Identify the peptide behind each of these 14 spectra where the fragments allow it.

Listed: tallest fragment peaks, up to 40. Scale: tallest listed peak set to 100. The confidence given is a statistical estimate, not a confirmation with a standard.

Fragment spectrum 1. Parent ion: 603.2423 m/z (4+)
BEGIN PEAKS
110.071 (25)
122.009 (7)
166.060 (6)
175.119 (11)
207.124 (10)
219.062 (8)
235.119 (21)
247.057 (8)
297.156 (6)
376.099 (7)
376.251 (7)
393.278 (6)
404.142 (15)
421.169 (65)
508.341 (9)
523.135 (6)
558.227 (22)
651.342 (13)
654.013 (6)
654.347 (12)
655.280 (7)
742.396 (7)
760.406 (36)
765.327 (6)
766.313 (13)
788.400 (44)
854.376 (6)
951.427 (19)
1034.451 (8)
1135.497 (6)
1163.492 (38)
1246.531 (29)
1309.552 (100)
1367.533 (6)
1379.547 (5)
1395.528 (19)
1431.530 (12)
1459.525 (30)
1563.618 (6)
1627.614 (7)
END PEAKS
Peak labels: {"175.12": "y1 +R", "421.17": "y3 +PC[+45.9877]", "558.23": "y4 +H", "655.28": "y5 +P", "854.38": "y7 +AQ", "951.43": "y8 +P", "376.25": "b1 +[+304.2071]-A", "651.34": "b3 +W[+31.9898]G", "788.40": "b4 +H", "1034.45": "b6 +PC[+45.9877]", "1163.49": "b7 +E", "1459.53": "b9 +M[+15.9949]C[+45.9877]", "1627.61": "b11 +PA", "404.14": "y3-NH3", "766.31": "y6-NH3", "1246.53": "b8-CH4SO", "1395.53": "b9-CH4SO", "1563.62": "b11-CH4SO", "760.41": "a4", "1135.50": "a7", "1431.53": "a9", "207.12": "internal HP-CO", "219.06": "internal PC[+45.9877]-CO", "235.12": "internal HP", "247.06": "internal PC[+45.9877]", "297.16": "internal PAQ", "376.10": "internal PC[+45.9877]E", "523.14": "internal PC[+45.9877]EM[+15.9949]", "110.07": "imm H"}
First choice: [+304.2071]-AW[+31.9898]GHPC[+45.9877]EM[+15.9949]C[+45.9877]PAQPHPC[+45.9877]R
Conf.: 0.40

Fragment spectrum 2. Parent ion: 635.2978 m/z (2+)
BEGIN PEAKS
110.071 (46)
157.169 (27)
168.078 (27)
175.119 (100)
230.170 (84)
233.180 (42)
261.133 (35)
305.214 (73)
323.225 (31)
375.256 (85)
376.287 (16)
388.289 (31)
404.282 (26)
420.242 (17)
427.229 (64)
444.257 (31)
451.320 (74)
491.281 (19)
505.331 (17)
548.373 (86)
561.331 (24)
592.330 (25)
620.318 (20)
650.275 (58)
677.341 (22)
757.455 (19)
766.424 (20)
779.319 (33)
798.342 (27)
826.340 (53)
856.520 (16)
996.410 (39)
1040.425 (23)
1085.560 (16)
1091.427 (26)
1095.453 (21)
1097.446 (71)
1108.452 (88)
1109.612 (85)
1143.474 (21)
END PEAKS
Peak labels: {"175.12": "y1 +R", "444.26": "y4 +P[+15.9949]GV", "650.28": "y6 +GC[+45.9877]", "779.32": "y7 +E", "491.28": "b2 +[+304.2071]-GE", "620.32": "b3 +E", "677.34": "b4 +G", "826.34": "b5 +C[+45.9877]", "996.41": "b7 +P[+15.9949]G", "427.23": "y4-NH3", "592.33": "a3", "798.34": "a5", "305.21": "tag ion"}
First choice: [+304.2071]-GEEGC[+45.9877]P[+15.9949]GVR
Conf.: 0.40

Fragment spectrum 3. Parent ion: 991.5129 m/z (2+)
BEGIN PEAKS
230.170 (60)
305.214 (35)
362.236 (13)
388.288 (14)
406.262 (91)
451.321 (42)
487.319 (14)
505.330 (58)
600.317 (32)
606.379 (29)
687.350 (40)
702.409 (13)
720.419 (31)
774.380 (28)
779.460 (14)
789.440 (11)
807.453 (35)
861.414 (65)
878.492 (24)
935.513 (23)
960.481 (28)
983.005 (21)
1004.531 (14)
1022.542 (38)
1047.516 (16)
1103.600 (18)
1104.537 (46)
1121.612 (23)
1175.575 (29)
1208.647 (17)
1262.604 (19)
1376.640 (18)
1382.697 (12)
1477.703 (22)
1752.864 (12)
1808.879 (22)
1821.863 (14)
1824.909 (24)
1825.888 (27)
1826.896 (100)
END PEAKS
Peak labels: {"451.32": "y1 +K[+304.2071]", "600.32": "y2 +C[+45.9877]", "687.35": "y3 +S", "774.38": "y4 +S", "861.41": "y5 +S", "960.48": "y6 +V", "1047.52": "y7 +S", "1104.54": "y8 +G", "1175.58": "y9 +A", "1262.60": "y10 +S", "1376.64": "y11 +N", "1477.70": "y12 +T", "406.26": "b1 +[+304.2071]-T", "505.33": "b2 +V", "606.38": "b3 +T", "720.42": "b4 +N", "807.45": "b5 +S", "878.49": "b6 +A", "935.51": "b7 +G", "1022.54": "b8 +S", "1121.61": "b9 +V", "1208.65": "b10 +S", "1382.70": "b12 +SS", "487.32": "b2-H2O", "702.41": "b4-H2O", "789.44": "b5-H2O", "1004.53": "b8-H2O", "1103.60": "b9-H2O", "779.46": "a5", "983.01": "p-NH3^2", "305.21": "tag ion"}
First choice: [+304.2071]-TVTNSAGSVSSSC[+45.9877]K[+304.2071]
Conf.: 0.90
Source protein: Titin (Ttn, A2ASS6)

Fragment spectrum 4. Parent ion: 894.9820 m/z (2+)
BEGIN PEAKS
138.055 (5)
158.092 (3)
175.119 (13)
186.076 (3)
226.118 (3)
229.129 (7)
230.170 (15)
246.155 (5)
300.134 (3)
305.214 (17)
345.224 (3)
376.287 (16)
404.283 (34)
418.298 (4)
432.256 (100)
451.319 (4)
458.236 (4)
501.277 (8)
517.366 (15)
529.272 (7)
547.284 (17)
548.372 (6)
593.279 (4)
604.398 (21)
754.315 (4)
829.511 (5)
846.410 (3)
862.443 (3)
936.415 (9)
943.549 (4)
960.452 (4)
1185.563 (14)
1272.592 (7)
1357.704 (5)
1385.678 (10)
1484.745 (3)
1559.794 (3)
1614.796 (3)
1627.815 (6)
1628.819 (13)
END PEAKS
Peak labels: {"175.12": "y1 +R", "246.16": "y2 +A", "345.22": "y3 +V", "432.26": "y4 +S", "547.28": "y5 +D", "846.41": "y7 +PW[Oxidation]", "960.45": "y9 +GG", "1185.56": "y11 +PQ", "1272.59": "y12 +S", "1385.68": "y13 +L", "404.28": "b1 +[TMTpro]-V", "517.37": "b2 +L", "604.40": "b3 +S", "829.51": "b5 +PQ", "943.55": "b7 +GG", "1357.70": "b10 +PW[Oxidation]D", "158.09": "y1-NH3", "229.13": "y2-NH3", "529.27": "y5-H2O", "376.29": "a1", "226.12": "internal PQ", "300.13": "internal PW[Oxidation]", "305.21": "tag ion"}
First choice: [TMTpro]-VLSPQGGPW[Oxidation]DSVAR
Conf.: 0.40
Also possible: [TMTpro]-VLSPQGGP[Oxidation]WDSVAR (0.30)
These differ only in where the modification sits.

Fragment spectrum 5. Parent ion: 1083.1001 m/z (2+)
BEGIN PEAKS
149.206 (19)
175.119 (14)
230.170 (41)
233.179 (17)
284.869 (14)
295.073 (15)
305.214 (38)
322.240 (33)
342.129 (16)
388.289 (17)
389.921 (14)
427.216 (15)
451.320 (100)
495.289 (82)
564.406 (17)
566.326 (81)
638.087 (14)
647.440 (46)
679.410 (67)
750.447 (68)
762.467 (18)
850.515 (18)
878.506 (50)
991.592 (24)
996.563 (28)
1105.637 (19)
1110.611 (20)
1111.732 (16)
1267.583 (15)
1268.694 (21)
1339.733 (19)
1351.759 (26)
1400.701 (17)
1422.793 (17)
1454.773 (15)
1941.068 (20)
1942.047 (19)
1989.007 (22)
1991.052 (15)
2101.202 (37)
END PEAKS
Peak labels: {"451.32": "y1 +K[TMTpro]", "564.41": "y2 +L", "495.29": "b1 +[TMTpro]-W[Trp->Kynurenin]", "566.33": "b2 +A", "679.41": "b3 +I", "750.45": "b4 +A", "878.51": "b5 +Q", "991.59": "b6 +L", "1105.64": "b7 +N", "1268.69": "b8 +Y", "1339.73": "b9 +A", "1454.77": "b10 +D", "647.44": "y3-CH4SO", "762.47": "y4-CH4SO", "996.56": "y6-CH4SO", "1110.61": "y7-CH4SO", "1351.76": "y9-CH4SO", "1422.79": "y10-CH4SO", "850.52": "a5", "305.21": "tag ion"}
First choice: [TMTpro]-W[Trp->Kynurenin]AIAQLNYADM[Oxidation]LK[TMTpro]
Conf.: 0.90
Explained intensity: 67%
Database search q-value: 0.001
Source protein: Cytoplasmic dynein 1 heavy chain 1 (Dync1h1, Q9JHU4)

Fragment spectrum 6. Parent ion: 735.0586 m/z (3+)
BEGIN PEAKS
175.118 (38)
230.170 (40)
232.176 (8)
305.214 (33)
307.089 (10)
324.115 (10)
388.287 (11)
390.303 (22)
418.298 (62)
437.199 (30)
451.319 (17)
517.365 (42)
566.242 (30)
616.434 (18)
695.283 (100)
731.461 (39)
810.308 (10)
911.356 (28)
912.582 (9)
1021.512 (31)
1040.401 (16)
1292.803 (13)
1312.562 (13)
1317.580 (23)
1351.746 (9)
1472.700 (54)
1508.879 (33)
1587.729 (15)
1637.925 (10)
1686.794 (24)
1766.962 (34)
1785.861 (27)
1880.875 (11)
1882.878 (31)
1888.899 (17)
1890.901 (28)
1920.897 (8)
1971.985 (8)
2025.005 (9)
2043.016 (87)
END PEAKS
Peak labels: {"175.12": "y1 +R", "324.12": "y2 +C[+45.9877]", "437.20": "y3 +L", "566.24": "y4 +E", "695.28": "y5 +E", "810.31": "y6 +D", "911.36": "y7 +T", "1040.40": "y8 +E", "1472.70": "y9 +K[+304.2071]", "1587.73": "y10 +D", "1686.79": "y11 +V", "1785.86": "y12 +V", "418.30": "b1 +[+304.2071]-L", "517.37": "b2 +V", "616.43": "b3 +V", "731.46": "b4 +D", "1292.80": "b6 +K[+304.2071]E", "1508.88": "b8 +TD", "1637.93": "b9 +E", "1766.96": "b10 +E", "307.09": "y2-NH3", "390.30": "a1", "305.21": "tag ion"}
First choice: [+304.2071]-LVVDK[+304.2071]ETDEELC[+45.9877]R
Conf.: 0.90
Source protein: Na(+)/H(+) exchange regulatory cofactor NHE-RF2 (Nherf2, Q9JHL1)

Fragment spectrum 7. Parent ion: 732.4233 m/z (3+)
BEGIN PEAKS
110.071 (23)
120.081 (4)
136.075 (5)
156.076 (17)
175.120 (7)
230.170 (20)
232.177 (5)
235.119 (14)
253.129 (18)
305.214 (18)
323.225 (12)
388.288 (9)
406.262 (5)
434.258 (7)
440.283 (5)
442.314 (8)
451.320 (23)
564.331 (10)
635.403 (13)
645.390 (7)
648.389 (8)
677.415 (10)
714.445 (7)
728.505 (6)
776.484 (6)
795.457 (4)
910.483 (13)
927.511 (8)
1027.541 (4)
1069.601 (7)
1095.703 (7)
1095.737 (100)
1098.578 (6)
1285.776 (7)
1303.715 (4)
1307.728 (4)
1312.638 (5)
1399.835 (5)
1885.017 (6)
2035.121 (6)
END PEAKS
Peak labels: {"451.32": "y1 +K[TMTpro]", "442.31": "y2^2 +K[TMTpro]", "1095.70": "y4 +PD", "1285.78": "y5 +W[Trp->Kynurenin]", "434.26": "b1 +[TMTpro]-E", "648.39": "b3 +TL", "795.46": "b4 +F", "910.48": "b5 +D", "1312.64": "b8 +W[Trp->Kynurenin]PD", "406.26": "a1", "645.39": "internal PDK[TMTpro]", "120.08": "imm F", "305.21": "tag ion"}
First choice: [TMTpro]-ETLFDW[Trp->Kynurenin]PDK[TMTpro]K[TMTpro]
Conf.: 0.90
Explained intensity: 26%
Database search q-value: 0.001
Source protein: Cysteine dioxygenase type 1 (Cdo1, P60334)

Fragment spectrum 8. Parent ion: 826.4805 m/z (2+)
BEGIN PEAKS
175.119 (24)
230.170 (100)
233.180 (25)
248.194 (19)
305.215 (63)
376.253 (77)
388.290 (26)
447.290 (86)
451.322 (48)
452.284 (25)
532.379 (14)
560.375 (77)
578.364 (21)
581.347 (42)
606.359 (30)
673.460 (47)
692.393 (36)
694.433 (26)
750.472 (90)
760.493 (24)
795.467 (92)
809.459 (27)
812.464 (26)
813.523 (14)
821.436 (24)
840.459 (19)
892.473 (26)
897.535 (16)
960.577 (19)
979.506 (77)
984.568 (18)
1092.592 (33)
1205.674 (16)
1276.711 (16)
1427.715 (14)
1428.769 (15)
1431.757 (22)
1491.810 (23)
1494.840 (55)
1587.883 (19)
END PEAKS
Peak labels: {"451.32": "y1 +K[TMTpro]", "692.39": "y4 +GD[Dehydrated]S", "821.44": "y5 +E", "892.47": "y6 +A", "979.51": "y7 +S", "1092.59": "y8 +I", "1205.67": "y9 +I", "1276.71": "y10 +A", "376.25": "b1 +[TMTpro]-A", "447.29": "b2 +A", "560.38": "b3 +I", "673.46": "b4 +I", "760.49": "b5 +S", "960.58": "b7 +AE", "813.52": "b6-H2O", "532.38": "a3", "305.22": "tag ion"}
First choice: [TMTpro]-AAIISAEGD[Dehydrated]SK[TMTpro]
Conf.: 0.60
Also possible: [TMTpro]-AAIISAEGDS[Dehydrated]K[TMTpro] (0.30)
These differ only in where the modification sits.
Source protein: Prohibitin 1 (Phb1, P67778)

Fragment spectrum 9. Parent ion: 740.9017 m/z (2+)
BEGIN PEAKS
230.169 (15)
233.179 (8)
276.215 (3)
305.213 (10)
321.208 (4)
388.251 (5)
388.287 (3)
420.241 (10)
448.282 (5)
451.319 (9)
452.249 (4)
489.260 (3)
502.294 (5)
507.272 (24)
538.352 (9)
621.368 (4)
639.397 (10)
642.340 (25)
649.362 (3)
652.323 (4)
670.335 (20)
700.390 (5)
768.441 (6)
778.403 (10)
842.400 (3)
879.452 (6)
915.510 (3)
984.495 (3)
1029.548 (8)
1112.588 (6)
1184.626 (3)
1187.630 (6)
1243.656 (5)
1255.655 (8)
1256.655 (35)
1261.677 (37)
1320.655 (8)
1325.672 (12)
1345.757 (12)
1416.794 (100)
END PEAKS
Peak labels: {"451.32": "y1 +K[TMTpro]", "538.35": "y2 +S", "639.40": "y3 +T", "768.44": "y4 +E", "915.51": "y5 +F", "1029.55": "y6 +N", "452.25": "b1 +[TMTpro]-M[Oxidation]", "842.40": "b4 +NFE", "502.29": "b2-CH4SO", "649.36": "b3-CH4SO", "778.40": "b4-CH4SO", "879.45": "b5-CH4SO", "305.21": "tag ion"}
First choice: [TMTpro]-M[Oxidation]NFETSK[TMTpro]
Conf.: 0.90
Explained intensity: 19%
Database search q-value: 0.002
Source protein: Non-selective voltage-gated ion channel VDAC1 (Vdac1, Q60932)
Termini: one end was not made by the enzyme

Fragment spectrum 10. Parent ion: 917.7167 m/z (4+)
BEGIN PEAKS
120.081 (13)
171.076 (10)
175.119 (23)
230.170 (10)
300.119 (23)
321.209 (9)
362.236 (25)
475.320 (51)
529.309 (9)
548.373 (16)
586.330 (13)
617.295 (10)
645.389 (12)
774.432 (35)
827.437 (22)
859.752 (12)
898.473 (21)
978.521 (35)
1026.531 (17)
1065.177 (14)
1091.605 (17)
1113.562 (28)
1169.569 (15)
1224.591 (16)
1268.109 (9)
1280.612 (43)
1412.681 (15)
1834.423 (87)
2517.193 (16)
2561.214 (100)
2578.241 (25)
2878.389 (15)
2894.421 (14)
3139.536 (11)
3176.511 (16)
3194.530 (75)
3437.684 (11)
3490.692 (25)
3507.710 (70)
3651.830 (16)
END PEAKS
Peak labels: {"175.12": "y1 +R", "529.31": "y5", "586.33": "y6 +G", "827.44": "y9 +GPS", "898.47": "y10 +A", "1026.53": "y12 +GA", "1113.56": "y13 +S", "1412.68": "y16 +P[Oxidation]GE", "859.75": "y28^3", "2894.42": "y31 +FGL", "1065.18": "y34^3 +P[Oxidation]GE", "362.24": "b1 +[TMTpro]-G", "475.32": "b2 +L", "645.39": "b4 +P[Oxidation]G", "774.43": "b5 +E", "978.52": "b7 +FG", "1091.61": "b8 +L", "3139.54": "b31", "1224.59": "y14-H2O", "1280.61": "y28-NH3^2", "3176.51": "y34-NH3", "1834.42": "p^2", "171.08": "internal P[Oxidation]G", "300.12": "internal P[Oxidation]GE", "617.30": "internal P[Oxidation]GEFGL", "120.08": "imm F"}
First choice: [TMTpro]-GLP[Oxidation]GEFGLP[Oxidation]GP[Oxidation]AGPRGERGTP[Oxidation]GESGAAGPSGPIGSR
Conf.: 0.20
Also possible: [TMTpro]-GLP[Oxidation]GEFGLP[Oxidation]GPAGP[Oxidation]RGERGTP[Oxidation]GESGAAGPSGPIGSR (0.20)
These differ only in where the modification sits.

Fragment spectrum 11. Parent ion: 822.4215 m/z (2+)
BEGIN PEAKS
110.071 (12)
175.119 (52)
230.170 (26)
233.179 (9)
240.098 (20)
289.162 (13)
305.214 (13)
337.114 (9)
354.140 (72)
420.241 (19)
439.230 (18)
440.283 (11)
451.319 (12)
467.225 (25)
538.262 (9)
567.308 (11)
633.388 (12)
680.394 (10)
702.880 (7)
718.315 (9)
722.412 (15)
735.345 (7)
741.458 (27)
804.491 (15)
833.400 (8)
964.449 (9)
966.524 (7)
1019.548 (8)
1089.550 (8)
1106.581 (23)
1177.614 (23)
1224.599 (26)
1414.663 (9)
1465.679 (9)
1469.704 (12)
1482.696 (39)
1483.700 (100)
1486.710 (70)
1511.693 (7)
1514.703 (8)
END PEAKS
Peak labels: {"175.12": "y1 +R", "289.16": "y2 +N", "735.35": "y6", "964.45": "y8 +TQ", "1224.60": "y10 +FI", "420.24": "b1 +[TMTpro]-N[Deamidated]", "567.31": "b2 +F", "680.39": "b3 +I", "966.52": "b6 +TQG", "718.32": "y6-NH3", "305.21": "tag ion"}
First choice: [TMTpro]-N[Deamidated]FITQGPYENR
Conf.: 0.99
Explained intensity: 22%
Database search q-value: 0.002

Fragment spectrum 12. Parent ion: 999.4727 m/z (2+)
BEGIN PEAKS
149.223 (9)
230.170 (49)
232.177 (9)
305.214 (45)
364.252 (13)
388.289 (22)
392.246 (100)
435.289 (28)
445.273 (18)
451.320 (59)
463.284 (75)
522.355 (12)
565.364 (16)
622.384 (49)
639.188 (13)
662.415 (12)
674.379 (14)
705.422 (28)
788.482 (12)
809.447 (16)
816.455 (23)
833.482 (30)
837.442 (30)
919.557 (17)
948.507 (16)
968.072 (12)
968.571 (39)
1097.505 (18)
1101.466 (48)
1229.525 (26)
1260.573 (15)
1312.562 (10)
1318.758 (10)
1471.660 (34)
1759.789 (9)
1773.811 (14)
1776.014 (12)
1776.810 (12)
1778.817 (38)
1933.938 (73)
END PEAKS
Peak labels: {"451.32": "y1 +K[+304.2071]", "565.36": "y2 +N", "622.38": "y3 +G", "392.25": "b1 +[+304.2071]-S", "463.28": "b2 +A", "674.38": "b4 +PN", "837.44": "b5 +Y", "1101.47": "b7 +C[+45.9877]D", "1229.53": "b8 +Q", "705.42": "y4-CH4SO", "833.48": "y5-CH4SO", "948.51": "y6-CH4SO", "1097.51": "y7-CH4SO", "1260.57": "y8-CH4SO", "1471.66": "y10-CH4SO", "445.27": "b2-H2O", "1312.56": "b9-CH4SO", "364.25": "a1", "435.29": "a2", "809.45": "a5", "639.19": "internal PNYC[+45.9877]D", "305.21": "tag ion"}
First choice: [+304.2071]-SAPNYC[+45.9877]DQM[+15.9949]GNK[+304.2071]
Conf.: 0.90
Source protein: Serine/threonine-protein phosphatase 5 (Ppp5c, Q60676)

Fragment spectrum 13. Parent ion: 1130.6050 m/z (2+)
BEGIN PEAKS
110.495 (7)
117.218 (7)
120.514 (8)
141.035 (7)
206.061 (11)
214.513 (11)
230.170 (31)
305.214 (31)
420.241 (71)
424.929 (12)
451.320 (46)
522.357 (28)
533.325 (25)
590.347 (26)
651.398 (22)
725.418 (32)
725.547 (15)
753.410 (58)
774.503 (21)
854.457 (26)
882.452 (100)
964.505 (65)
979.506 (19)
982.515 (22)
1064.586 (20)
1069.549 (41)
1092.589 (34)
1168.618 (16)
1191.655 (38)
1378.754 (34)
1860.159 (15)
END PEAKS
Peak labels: {"451.32": "y1 +K[TMTpro]", "522.36": "y2 +A", "651.40": "y3 +E", "982.52": "y5 +W[Oxidation]E", "1069.55": "y6 +S", "1168.62": "y7 +V", "1378.75": "y9 +PL", "420.24": "b1 +[TMTpro]-D", "533.33": "b2 +L", "590.35": "b3 +G", "753.41": "b4 +Y", "882.45": "b5 +E", "979.51": "b6 +P", "1092.59": "b7 +L", "1191.66": "b8 +V", "964.51": "y5-H2O", "725.42": "a4", "854.46": "a5", "305.21": "tag ion"}
First choice: [TMTpro]-DLGYEPLVSW[Oxidation]EEAK[TMTpro]
Conf.: 0.75

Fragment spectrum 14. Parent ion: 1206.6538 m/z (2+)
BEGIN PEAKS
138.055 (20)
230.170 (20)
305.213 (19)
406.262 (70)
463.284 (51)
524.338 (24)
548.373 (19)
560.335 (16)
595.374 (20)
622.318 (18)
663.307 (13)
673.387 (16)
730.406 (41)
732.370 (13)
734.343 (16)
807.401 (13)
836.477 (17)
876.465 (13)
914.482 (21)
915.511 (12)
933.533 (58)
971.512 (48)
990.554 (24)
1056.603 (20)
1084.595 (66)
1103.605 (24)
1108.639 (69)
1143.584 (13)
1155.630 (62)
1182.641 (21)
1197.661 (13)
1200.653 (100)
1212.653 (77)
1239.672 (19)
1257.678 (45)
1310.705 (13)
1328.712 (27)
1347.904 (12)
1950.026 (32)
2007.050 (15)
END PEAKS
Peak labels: none made
First choice: not identified

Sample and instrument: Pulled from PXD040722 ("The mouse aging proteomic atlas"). The specimen is from Mus musculus. Enzymatic digestion was performed using trypsin. The spectra were recorded on Orbitrap Fusion Lumos.